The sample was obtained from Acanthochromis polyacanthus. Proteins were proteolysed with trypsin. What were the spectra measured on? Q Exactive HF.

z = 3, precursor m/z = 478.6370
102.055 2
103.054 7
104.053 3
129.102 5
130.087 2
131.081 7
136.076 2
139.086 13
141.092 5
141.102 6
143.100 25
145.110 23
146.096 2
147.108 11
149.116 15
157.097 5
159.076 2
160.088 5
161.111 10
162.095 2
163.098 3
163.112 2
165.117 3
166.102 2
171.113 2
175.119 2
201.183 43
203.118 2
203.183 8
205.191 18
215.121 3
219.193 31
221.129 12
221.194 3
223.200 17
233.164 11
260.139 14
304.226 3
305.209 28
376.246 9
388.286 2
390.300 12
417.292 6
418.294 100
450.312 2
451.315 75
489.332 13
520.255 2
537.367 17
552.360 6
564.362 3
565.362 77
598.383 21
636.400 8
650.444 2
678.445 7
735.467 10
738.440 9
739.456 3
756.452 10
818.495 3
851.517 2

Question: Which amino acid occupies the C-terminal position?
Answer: K, lysine.

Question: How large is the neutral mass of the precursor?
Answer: 1432.889 Da [(m/z − 1.00728) × 3].

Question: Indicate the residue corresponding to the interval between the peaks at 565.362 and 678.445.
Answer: The step is 113.083; leucine or isoleucine (L/I) has residue mass 113.084 and matches it.

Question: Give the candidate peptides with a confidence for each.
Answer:
* (+304.21)-IFIGTFK(+304.21) | confident, 99%

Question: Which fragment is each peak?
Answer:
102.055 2 ?
103.054 7 ?
104.053 3 ?
129.102 5 ?
130.087 2 ?
131.081 7 int GT-CO
136.076 2 ?
139.086 13 ?
141.092 5 ?
141.102 6 ?
143.100 25 ?
145.110 23 ?
146.096 2 ?
147.108 11 ?
149.116 15 ?
157.097 5 ?
159.076 2 int GT
160.088 5 ?
161.111 10 ?
162.095 2 ?
163.098 3 ?
163.112 2 ?
165.117 3 ?
166.102 2 ?
171.113 2 int IG
175.119 2 ?
201.183 43 ?
203.118 2 ?
203.183 8 ?
205.191 18 ?
215.121 3 ?
219.193 31 ?
221.129 12 ?
221.194 3 ?
223.200 17 ?
233.164 11 ?
260.139 14 ?
304.226 3 ?
305.209 28 tag ion
376.246 9 ?
388.286 2 ?
390.300 12 a1
417.292 6 ?
418.294 100 b1
450.312 2 ?
451.315 75 y1
489.332 13 ?
520.255 2 ?
537.367 17 a2
552.360 6 ?
564.362 3 ?
565.362 77 b2
598.383 21 y2
636.400 8 ?
650.444 2 ?
678.445 7 b3
735.467 10 b4
738.440 9 y4-H2O
739.456 3 ?
756.452 10 y4
818.495 3 b5-H2O
851.517 2 y5-H2O

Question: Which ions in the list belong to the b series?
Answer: b1, b2, b3 and b4.

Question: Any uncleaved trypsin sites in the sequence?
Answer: Zero.